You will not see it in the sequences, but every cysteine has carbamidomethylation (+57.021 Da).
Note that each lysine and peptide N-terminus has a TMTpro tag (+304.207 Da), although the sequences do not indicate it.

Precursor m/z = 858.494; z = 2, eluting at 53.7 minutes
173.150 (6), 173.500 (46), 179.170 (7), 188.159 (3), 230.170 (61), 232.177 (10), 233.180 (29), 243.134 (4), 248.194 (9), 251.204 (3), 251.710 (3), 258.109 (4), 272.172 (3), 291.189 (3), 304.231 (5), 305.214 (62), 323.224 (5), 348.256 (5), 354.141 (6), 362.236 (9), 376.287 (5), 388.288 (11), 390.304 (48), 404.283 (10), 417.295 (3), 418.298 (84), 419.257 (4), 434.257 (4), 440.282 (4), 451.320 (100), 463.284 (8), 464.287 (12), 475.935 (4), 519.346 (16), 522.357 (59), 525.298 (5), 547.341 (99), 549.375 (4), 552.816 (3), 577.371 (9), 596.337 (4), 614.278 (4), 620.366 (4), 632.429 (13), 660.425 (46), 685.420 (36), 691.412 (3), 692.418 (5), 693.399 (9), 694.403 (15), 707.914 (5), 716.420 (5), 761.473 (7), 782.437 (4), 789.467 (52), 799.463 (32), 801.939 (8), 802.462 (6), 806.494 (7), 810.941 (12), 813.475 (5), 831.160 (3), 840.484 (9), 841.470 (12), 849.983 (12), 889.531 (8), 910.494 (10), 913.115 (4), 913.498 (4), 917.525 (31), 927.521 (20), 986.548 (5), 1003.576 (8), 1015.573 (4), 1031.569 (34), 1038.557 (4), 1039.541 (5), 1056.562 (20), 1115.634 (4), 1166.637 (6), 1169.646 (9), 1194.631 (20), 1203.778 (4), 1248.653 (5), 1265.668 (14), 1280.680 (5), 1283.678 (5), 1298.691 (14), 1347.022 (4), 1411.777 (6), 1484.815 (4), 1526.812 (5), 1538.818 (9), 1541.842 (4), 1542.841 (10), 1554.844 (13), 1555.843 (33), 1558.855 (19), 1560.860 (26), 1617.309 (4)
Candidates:
1. IEIEQNYAK (prob. 0.99)
PTMs: only the fixed ones; Calculated monoisotopic mass: 1714.9751 Da; Bonds covered: 8 of 8; From protein: Formin-binding protein 1-like (Fnbp1l, Q2HWF0); Protein positions: 36-44; Organism: Rattus norvegicus; Neutral mass: 1714.973 Da; Residues whose order the peaks leave open: none
Peak labels:
- 243.134: internal-EI
- 258.109: internal-EQ
- 305.214: whole tag
- 390.304: a1
- 418.298: b1
- 451.320: y1
- 519.346: a2
- 522.357: y2
- 547.341: b2
- 632.429: a3
- 660.425: b3
- 685.420: y3
- 761.473: a4
- 782.437: y4-NH3
- 789.467: b4
- 799.463: y4
- 849.983: precursor-NH3^2
- 889.531: a5
- 910.494: y5-NH3
- 917.525: b5
- 927.521: y5
- 1003.576: a6
- 1031.569: b6
- 1038.557: y6-H2O
- 1039.541: y6-NH3
- 1056.562: y6
- 1166.637: a7
- 1169.646: y7
- 1194.631: b7
- 1248.653: b8-NH3
- 1265.668: b8
- 1280.680: y8-H2O
- 1298.691: y8

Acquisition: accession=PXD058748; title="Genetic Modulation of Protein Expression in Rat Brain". Source species: Rattus norvegicus. The sample: material: whole brain. Enzyme used for proteolysis: trypsin. Run on Orbitrap Fusion, fragmented with HCD.